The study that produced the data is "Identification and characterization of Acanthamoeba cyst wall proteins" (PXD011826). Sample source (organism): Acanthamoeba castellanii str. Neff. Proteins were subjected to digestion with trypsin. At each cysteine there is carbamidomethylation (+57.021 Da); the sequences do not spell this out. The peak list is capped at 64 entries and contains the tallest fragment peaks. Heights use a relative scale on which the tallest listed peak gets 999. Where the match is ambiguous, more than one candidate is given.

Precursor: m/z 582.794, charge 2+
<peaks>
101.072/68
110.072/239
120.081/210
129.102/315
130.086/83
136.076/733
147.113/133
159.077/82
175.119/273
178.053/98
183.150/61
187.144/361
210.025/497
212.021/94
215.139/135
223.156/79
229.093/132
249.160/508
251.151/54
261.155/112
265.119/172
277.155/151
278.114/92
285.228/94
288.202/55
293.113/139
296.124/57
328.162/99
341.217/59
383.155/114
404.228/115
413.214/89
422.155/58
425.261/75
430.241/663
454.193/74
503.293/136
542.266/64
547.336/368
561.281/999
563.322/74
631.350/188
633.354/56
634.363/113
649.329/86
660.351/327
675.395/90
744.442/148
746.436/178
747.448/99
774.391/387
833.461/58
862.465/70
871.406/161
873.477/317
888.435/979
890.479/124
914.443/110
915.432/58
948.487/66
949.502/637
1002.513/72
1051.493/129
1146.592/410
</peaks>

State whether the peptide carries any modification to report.
No reportable modification.

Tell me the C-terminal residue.
Arginine (R)

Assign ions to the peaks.
136.076 immonium Y, 159.077 int AS, 175.119 y1, 229.093 int NN, 249.160 a2, 277.155 b2, 278.114 int YN, 328.162 int NNV, 413.214 y4-NH3, 430.241 y4, 561.281 y5, 660.351 y6, 774.391 y7, 871.406 y8-NH3, 888.435 y8, 1051.493 y9

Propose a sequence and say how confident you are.
#1 LYNNVMPASR	firm

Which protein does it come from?
mRNA cap-binding protein (ACA1_069320, L8HF00), residues 140 to 149.

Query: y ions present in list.
y1, y4, y5, y6, y7, y8 and y9.

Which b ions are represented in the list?
b2.